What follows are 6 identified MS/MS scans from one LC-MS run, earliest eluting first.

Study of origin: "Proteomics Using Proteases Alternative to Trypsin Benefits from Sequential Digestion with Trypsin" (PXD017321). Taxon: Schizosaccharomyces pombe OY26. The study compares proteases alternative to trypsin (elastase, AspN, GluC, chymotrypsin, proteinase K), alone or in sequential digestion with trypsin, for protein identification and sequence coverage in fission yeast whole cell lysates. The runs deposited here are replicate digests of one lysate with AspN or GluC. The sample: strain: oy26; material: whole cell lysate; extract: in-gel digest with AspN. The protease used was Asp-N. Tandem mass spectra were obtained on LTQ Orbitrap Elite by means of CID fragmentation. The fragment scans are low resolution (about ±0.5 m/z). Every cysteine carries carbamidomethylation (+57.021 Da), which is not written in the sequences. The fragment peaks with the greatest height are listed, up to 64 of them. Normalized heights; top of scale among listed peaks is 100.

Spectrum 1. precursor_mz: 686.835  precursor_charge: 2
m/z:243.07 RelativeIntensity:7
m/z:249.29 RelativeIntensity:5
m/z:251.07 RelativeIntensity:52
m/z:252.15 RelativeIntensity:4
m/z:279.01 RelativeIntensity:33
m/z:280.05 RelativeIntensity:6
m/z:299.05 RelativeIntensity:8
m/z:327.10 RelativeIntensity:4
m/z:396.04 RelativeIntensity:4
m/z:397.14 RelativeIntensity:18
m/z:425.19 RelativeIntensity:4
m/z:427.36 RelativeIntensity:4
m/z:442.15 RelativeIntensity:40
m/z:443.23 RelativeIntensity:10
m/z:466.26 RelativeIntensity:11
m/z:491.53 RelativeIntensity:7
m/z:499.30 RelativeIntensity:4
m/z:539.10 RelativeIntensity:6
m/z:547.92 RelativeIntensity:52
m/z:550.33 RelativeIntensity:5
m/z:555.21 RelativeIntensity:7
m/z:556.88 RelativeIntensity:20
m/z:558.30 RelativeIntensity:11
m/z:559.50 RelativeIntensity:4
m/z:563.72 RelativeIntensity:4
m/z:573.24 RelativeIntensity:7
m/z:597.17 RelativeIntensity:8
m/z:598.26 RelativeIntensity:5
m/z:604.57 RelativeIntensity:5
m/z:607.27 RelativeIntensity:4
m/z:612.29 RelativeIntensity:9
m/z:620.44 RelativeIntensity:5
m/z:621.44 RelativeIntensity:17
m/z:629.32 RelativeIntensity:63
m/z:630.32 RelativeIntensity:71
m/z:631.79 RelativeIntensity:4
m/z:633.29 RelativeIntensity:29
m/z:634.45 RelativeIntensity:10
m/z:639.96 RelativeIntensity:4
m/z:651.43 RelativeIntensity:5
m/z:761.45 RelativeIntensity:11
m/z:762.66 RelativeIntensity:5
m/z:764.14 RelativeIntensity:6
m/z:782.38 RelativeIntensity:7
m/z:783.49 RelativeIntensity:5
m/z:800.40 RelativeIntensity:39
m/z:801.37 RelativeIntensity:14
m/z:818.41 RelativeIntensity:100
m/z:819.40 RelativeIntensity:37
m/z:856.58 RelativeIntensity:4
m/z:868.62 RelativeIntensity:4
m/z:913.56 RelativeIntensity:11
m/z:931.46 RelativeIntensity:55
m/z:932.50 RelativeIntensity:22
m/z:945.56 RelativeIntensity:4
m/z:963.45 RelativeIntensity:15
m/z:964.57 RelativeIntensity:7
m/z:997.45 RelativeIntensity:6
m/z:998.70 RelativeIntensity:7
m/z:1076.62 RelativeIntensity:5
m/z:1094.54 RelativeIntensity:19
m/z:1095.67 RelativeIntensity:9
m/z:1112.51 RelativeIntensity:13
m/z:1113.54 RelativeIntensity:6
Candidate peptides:
  DYYLGKKEDEL | 0.99
Modified residues: none
Chemical formula: C62H93N13O22
Share of listed intensity explained: 66%
Organism: Schizosaccharomyces pombe
Residues whose order the peaks leave open: K7-E8
Annotated peaks:
y5: 633.29
y6: 761.45
y7: 818.41
y8: 931.46
y8(2+): 466.26
y9: 1094.54
y9(2+): 547.92
y10(2+): 629.32
b2: 279.01
b3: 442.15
b4: 555.21
b5: 612.29
b8: 997.45
b9: 1112.51
b9(2+): 556.88
b10(2+): 621.44
y2-H2O: 243.07
y8-H2O: 913.56
y9-H2O: 1076.62
a2: 251.07
b3 isotope: 443.23
y5 isotope: 634.45
y7 isotope: 819.40
y8 isotope: 932.50
y9 isotope: 1095.67
b9 isotope: 1113.54

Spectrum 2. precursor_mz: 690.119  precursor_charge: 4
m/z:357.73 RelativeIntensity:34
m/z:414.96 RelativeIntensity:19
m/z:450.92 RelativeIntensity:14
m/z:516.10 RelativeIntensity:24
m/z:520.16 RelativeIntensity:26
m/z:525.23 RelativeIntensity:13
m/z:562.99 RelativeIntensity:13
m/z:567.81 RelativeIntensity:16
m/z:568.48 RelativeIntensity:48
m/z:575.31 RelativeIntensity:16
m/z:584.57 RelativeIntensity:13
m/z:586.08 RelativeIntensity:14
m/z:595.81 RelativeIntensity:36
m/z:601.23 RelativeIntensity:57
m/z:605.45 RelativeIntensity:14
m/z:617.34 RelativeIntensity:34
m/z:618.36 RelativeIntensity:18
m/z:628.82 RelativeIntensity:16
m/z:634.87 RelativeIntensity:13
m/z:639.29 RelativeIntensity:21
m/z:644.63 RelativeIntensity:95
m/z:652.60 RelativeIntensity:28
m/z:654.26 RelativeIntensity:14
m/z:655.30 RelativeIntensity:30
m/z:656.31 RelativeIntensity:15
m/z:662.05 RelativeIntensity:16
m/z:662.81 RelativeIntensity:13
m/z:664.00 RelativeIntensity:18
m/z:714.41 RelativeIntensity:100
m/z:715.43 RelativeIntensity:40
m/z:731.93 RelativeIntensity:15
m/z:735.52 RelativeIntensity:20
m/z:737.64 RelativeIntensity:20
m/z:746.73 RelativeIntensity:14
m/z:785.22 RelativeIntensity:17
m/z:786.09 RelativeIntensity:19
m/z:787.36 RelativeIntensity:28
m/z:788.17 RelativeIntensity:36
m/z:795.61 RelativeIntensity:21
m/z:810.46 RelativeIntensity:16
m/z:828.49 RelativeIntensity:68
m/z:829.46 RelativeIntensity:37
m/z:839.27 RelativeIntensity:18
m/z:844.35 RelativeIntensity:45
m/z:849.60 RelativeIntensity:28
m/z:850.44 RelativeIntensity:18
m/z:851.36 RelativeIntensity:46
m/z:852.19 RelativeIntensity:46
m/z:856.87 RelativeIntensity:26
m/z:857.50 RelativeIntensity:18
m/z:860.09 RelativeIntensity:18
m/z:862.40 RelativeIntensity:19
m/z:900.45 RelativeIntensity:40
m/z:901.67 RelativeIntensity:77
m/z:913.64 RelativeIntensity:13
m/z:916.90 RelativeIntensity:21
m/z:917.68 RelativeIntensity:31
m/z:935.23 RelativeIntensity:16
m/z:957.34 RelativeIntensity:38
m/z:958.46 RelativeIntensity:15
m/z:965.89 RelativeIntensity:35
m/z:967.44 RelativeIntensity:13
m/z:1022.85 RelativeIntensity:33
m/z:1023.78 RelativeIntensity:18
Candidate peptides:
  PNPNQAIKKENEPIQVENPTELVR | 0.90
Modified residues: none
Chemical formula: C119H197N35O40
Share of listed intensity explained: 36%
Organism: Schizosaccharomyces pombe
Residues whose order the peaks leave open: P1-I7, K8-I14, T20-R24
Annotated peaks:
y5: 617.34
y6: 714.41
y6(2+): 357.73
y7: 828.49
y7(2+): 414.96
y8: 957.34
b7: 735.52
b14(2+): 787.36
b15(2+): 851.36
b16(3+): 601.23
b17(2+): 965.89
b18(2+): 1022.85
y7-H2O or y14-H2O(2+): 810.46
y5 isotope: 618.36
y6 isotope: 715.43
y7 isotope: 829.46
y8 isotope: 958.46

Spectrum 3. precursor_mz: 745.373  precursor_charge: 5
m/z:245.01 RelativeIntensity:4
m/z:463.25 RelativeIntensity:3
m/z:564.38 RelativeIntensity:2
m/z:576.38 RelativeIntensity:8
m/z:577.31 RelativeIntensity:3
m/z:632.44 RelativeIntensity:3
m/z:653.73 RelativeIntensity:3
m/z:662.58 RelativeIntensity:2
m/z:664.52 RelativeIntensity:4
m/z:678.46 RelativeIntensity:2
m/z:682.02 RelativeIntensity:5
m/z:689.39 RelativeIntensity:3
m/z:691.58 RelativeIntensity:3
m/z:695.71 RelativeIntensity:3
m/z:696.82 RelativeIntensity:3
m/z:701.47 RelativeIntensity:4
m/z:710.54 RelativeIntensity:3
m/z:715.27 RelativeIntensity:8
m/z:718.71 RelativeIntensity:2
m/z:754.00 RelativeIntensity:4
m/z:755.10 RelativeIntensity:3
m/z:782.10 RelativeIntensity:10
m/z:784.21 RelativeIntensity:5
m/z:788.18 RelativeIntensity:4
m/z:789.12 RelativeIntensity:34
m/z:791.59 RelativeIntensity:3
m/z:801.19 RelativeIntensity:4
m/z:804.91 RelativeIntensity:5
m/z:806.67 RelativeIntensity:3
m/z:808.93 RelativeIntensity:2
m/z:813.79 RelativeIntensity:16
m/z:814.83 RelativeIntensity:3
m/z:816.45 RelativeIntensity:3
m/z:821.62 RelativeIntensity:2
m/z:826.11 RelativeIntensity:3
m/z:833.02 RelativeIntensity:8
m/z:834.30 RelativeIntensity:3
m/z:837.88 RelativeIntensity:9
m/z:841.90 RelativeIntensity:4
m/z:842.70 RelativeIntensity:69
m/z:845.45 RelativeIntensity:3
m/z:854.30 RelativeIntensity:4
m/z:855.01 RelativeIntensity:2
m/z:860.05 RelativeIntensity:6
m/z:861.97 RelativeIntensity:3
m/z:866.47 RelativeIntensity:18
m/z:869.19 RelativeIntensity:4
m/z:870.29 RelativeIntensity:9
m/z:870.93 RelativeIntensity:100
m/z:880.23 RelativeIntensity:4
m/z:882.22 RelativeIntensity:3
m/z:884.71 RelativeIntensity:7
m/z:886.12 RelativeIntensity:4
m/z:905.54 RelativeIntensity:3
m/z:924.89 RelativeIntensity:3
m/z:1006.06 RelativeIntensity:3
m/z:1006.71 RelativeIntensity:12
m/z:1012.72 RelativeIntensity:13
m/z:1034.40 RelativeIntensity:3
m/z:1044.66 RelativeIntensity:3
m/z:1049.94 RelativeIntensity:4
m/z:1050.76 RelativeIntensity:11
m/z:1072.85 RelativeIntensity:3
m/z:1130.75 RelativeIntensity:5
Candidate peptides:
  DEIDVSIEKAQPHHLGSCGSVTVTKEDTIIMKGAG | 0.90
Modified residues: only the fixed ones
Chemical formula: C157H260N44O56S2
Share of listed intensity explained: 6%
Organism: Schizosaccharomyces pombe
Residues whose order the peaks leave open: D1-E2, I3-L15, G16-K25, D27-T28, M31-G35
Annotated peaks:
y5: 463.25
y6: 576.38
y7: 689.39
y9: 905.54
y10: 1034.40
y20(2+): 1006.06
b2: 245.01
y6 isotope: 577.31

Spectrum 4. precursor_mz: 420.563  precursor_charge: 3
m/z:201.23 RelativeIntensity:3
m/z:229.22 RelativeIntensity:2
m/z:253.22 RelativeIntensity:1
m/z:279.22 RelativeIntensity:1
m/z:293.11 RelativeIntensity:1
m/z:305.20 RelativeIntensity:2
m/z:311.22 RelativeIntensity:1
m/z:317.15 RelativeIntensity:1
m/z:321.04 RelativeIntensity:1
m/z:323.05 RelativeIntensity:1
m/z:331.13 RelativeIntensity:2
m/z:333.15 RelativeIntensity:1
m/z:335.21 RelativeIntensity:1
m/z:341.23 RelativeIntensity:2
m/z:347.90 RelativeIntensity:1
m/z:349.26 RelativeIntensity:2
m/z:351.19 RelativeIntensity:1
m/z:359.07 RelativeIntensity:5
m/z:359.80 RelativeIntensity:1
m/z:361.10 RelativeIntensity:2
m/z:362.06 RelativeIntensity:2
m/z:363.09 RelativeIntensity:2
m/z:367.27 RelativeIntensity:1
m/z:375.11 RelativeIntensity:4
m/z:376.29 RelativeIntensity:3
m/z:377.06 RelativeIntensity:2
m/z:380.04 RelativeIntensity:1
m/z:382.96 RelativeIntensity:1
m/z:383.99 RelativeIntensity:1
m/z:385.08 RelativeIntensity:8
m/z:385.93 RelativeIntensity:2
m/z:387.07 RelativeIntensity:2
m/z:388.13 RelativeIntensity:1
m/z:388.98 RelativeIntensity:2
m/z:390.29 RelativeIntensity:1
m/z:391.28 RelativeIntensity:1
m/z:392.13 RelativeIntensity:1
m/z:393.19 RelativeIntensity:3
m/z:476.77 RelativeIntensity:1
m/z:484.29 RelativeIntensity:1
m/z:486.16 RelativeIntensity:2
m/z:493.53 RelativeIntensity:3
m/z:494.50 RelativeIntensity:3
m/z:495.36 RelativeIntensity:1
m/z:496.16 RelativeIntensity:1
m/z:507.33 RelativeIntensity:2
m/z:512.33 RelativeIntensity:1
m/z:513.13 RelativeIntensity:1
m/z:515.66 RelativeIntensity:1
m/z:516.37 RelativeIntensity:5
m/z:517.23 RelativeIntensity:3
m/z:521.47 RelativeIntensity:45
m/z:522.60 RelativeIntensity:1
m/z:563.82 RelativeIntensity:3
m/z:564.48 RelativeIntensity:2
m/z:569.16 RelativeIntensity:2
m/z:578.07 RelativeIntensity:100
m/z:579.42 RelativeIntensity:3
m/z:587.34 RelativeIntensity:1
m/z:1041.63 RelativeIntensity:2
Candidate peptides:
  DHVRTLTFAIS | 0.99
Modified residues: none
Chemical formula: C56H90N16O17
Share of listed intensity explained: 60%
Organism: Schizosaccharomyces pombe
Residues whose order the peaks leave open: D1-F8
Annotated peaks:
b8(2+): 486.16
b9(2+): 521.47
b10(2+): 578.07
y2-H2O: 201.23
y10-H2O(2+): 563.82

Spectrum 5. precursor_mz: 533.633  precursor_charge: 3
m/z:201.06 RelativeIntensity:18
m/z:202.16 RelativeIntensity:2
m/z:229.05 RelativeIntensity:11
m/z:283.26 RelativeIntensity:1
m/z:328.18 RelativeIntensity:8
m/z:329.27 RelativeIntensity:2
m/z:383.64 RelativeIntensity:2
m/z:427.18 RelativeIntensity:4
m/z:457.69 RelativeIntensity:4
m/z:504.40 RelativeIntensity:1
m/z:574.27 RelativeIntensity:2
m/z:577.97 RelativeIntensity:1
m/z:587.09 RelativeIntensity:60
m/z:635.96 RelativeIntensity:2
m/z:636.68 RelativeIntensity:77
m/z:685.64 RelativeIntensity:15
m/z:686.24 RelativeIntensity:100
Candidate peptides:
  DIVVFGRACALHIK | 0.90
Modified residues: only the fixed ones
Chemical formula: C72H119N21O18S
Share of listed intensity explained: 92%
Organism: Schizosaccharomyces pombe
Residues whose order the peaks leave open: D1-I2, G6-K14
Annotated peaks:
y10(2+): 587.09
y11(2+): 636.68
y12(2+): 686.24
y12(3+): 457.69
b2: 229.05
b3: 328.18
b4: 427.18
b5: 574.27
a2: 201.06

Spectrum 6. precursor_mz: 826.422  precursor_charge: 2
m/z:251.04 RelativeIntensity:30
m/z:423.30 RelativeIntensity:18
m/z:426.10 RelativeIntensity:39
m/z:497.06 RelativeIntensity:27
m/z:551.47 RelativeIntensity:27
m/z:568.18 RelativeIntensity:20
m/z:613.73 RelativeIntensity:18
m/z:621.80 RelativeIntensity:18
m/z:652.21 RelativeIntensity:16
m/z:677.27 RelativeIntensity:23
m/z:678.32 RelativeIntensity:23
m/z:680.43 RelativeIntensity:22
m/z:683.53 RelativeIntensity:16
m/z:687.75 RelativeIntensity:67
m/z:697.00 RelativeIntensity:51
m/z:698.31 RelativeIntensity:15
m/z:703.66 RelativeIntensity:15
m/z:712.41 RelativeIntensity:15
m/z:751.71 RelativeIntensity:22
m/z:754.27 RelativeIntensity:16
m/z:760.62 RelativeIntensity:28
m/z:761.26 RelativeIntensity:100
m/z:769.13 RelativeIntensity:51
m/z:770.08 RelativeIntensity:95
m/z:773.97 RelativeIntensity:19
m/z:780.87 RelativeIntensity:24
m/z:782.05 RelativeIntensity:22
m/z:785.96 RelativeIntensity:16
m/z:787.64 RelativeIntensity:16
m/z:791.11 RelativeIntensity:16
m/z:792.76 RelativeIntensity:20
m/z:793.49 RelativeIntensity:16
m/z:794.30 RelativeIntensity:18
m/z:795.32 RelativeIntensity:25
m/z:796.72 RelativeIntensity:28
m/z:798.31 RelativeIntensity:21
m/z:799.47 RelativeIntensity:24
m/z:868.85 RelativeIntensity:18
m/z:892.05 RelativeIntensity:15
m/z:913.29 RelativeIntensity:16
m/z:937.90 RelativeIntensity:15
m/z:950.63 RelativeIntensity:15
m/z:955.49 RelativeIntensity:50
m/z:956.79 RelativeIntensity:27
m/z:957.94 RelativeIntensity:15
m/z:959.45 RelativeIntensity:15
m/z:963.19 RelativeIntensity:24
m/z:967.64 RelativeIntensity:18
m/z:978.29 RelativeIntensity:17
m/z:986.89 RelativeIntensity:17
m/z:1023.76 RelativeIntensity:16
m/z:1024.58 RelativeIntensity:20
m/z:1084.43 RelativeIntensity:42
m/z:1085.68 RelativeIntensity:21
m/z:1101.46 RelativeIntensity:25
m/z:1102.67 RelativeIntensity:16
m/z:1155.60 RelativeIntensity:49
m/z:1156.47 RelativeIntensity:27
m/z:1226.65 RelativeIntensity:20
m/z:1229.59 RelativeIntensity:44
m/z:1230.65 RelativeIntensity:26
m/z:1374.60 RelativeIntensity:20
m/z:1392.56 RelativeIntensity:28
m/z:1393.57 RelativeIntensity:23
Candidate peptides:
  DYFAAEFKEKYKI | 0.99
Modified residues: none
Chemical formula: C80H114N16O22
Share of listed intensity explained: 40%
Organism: Schizosaccharomyces pombe
Residues whose order the peaks leave open: Y2-F3, F7-K8, K12-I13
Annotated peaks:
y3: 423.30
y5: 680.43
y7: 955.49
y8: 1084.43
y9: 1155.60
y10: 1226.65
y12(2+): 769.13
b3: 426.10
b4: 497.06
b5: 568.18
b9: 1101.46
b10: 1229.59
b11: 1392.56
b11(2+): 697.00
b11-H2O: 1374.60
a2: 251.04
y11(2+) or b11-H2O(2+): 687.75
y9 isotope: 1156.47
b10 isotope: 1230.65
b11 isotope: 1393.57